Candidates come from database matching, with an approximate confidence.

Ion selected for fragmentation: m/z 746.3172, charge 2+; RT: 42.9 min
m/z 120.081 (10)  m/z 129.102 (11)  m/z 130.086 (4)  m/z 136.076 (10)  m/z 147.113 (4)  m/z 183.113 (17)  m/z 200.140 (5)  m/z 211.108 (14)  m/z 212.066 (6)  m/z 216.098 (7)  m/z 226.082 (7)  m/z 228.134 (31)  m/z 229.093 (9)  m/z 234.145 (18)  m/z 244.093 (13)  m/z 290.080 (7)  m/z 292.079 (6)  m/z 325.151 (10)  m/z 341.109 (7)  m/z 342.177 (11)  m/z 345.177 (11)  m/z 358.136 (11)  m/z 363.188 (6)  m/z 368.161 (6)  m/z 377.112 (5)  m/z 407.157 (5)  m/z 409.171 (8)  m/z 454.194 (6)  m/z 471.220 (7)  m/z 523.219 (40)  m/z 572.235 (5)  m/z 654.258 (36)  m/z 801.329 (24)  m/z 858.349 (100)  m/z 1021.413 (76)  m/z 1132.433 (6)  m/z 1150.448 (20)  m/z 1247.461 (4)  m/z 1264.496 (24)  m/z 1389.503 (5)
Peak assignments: 147.11: y1 +K; 234.15: y2 +S; 363.19: y3 +E; 523.22: y4 +C[Carbamidomethyl]; 654.26: y5 +M; 801.33: y6 +F; 858.35: y7 +G; 1021.41: y8 +Y; 1150.45: y9 +E; 1264.50: y10 +N; 228.13: b2 +LN; 342.18: b3 +N; 471.22: b4 +E; 129.10: y1-H2O; 130.09: y1-NH3; 345.18: y3-H2O; 1247.46: y10-NH3; 211.11: b2-NH3; 325.15: b3-NH3; 454.19: b4-NH3; 200.14: a2; 216.10: NE-CO internal; 226.08: NE-H2O internal; 229.09: NN internal; 244.09: NE internal; 290.08: C[Carbamidomethyl]E internal; 292.08: MC[Carbamidomethyl] internal; 358.14: NNE internal; 368.16: YGF internal; 377.11: C[Carbamidomethyl]ES internal; 407.16: NEY internal; 120.08: F immonium; 136.08: Y immonium
Best hit: LNNEYGFMC[Carbamidomethyl]ESK
Reliability: very high
Formula: C63H94N16O22S2
Precursor mass error: +1.9 ppm
Explained intensity: 91%
Cleavages seen: 10 of 11
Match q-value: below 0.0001
Protein: Usp domain-containing protein (A0A5K4FGW4)
Precursor neutral mass: 1490.620 Da
Order not fixed by the main ion series: L1-N2

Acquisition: The sample comes from Schistosoma mansoni. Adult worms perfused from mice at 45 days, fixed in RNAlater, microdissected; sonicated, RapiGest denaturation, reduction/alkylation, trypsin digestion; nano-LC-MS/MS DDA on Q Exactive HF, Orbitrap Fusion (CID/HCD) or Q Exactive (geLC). Sample conditions: material: esophageal fragment; time: adult, 45 days after mouse infection. Proteolysis was carried out with trypsin.